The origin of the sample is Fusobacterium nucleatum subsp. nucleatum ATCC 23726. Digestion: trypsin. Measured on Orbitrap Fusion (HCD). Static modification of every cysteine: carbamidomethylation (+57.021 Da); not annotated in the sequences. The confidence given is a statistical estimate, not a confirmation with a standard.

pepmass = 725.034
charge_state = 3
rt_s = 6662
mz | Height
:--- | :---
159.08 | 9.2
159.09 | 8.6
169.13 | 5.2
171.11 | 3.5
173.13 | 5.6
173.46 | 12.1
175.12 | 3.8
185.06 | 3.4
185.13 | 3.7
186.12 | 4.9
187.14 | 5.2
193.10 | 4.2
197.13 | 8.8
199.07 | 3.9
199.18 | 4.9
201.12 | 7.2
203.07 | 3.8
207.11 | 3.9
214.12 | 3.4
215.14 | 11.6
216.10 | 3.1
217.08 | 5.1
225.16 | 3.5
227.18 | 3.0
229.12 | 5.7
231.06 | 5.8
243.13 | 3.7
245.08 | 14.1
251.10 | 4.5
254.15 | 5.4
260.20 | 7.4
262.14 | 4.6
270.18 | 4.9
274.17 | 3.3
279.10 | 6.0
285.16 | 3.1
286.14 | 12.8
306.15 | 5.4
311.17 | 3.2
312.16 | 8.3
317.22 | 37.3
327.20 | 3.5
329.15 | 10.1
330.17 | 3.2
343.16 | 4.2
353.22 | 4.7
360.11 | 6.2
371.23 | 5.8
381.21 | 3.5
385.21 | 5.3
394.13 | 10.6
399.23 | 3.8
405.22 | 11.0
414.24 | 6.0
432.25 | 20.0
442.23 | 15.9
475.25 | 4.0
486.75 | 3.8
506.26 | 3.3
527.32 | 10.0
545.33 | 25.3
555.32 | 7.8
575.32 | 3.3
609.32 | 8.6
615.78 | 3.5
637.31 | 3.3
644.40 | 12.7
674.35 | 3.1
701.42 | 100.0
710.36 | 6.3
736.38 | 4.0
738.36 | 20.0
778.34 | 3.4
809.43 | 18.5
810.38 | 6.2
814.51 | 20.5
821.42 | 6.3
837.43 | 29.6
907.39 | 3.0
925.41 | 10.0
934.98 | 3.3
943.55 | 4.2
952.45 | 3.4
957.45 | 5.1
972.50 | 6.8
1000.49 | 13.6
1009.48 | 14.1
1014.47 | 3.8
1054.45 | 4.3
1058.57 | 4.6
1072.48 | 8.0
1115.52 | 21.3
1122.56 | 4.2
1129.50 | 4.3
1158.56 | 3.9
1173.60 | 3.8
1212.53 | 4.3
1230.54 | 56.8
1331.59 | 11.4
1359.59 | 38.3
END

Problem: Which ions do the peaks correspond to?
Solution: 260.20 y2 +IK, 317.22 y3 +G, 432.25 y4 +D, 545.33 y5 +I, 644.40 y6 +V, 701.42 y7 +G, 814.51 y8 +I, 943.55 y9 +E, 1058.57 y10 +D, 1173.60 y11 +D, 159.08 b2 +TG, 306.15 b3 +F, 609.32 b5 +FR, 738.36 b6 +E, 837.43 b7 +V, 1000.49 b8 +Y, 1115.52 b9 +D, 1230.54 b10 +D, 615.78 b10++, 1359.59 b11 +E, 957.45 b17++, 414.24 y4-H2O, 527.32 y5-H2O, 1212.53 b10-H2O, 710.36 a6, 809.43 a7, 972.50 a8, 1331.59 a11, 171.11 internal IG, 201.12 internal EV-CO, 203.07 internal DD-CO, 215.14 internal EI-CO, 217.08 internal DE-CO, 229.12 internal EV, 231.06 internal DD, 243.13 internal EI, 245.08 internal DE, 251.10 internal YD-CO, 270.18 internal IGV, 279.10 internal YD, 286.14 internal IDG, 360.11 internal DDE, 385.21 internal GVID, 394.13 internal YDD, 399.23 internal EIGV

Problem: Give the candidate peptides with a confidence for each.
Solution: TGFFREVYDDEIGVIDGIK
Match confidence: confident
Competing matches: none in contention

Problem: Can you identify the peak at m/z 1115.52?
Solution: You are looking at b9 at m/z 1115.52, which corresponds to the first 9 residues (TGFFREVYD), charge 1+.

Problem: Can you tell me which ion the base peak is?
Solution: m/z 701.42 is labelled y7, which refers to the last 7 residues (GVIDGIK), charge 1+.